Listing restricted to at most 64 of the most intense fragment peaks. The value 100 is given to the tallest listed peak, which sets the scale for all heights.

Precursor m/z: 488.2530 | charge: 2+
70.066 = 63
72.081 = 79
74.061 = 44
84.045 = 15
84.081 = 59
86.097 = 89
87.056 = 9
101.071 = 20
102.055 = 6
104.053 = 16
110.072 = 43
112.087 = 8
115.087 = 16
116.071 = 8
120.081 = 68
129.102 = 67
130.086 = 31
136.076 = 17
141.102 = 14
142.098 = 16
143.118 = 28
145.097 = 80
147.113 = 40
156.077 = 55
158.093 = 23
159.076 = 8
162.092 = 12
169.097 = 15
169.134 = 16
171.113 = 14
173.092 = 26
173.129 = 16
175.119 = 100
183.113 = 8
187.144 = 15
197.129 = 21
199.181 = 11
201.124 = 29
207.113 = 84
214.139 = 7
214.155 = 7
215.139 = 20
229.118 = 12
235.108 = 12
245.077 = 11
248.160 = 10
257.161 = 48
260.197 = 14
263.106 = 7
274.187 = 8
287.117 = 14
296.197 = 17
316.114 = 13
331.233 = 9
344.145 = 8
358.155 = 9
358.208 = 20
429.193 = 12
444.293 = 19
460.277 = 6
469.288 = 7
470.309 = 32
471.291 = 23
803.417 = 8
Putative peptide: TADLDEALK
Posterior probability: 99%
Close rivals: none in contention
Modified residues: none
Elemental formula: C41H70N10O17
Calculated mass: 974.4920 Da
Error: -0.6 ppm
Explained intensity: 31%
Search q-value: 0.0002
Species: Staphylococcus aureus
Precursor neutral mass: 974.491 Da
Order taken from the database: T1-A2, D3-D5
Peak annotations:
mz,ion
147.113,y(1)
260.197,y(2)
331.233,y(3)
460.277,y(4)
803.417,y(7)
173.092,b(2)
129.102,y(1)-18
130.086,y(1)-17
74.061,a(1)
145.097,a(2)
316.114,internal DEA
344.145,internal DLD
84.045,Imm-E-18
84.081,Imm-K-17
86.097,Imm-L/I
102.055,Imm-E

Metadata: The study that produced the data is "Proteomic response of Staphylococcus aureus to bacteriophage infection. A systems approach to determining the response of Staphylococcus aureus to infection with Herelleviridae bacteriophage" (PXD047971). The sample was prepared from Staphylococcus aureus. Cells were lysed with lysostaphin and deoxycholate, reduced with TCEP, alkylated with chloroacetamide, precipitated with chloroform-methanol, digested with trypsin and desalted on C18. Analysis was by nanoLC reversed-phase C18 on a Q Exactive HF-X with nano-ESI. Enzyme used for proteolysis: trypsin.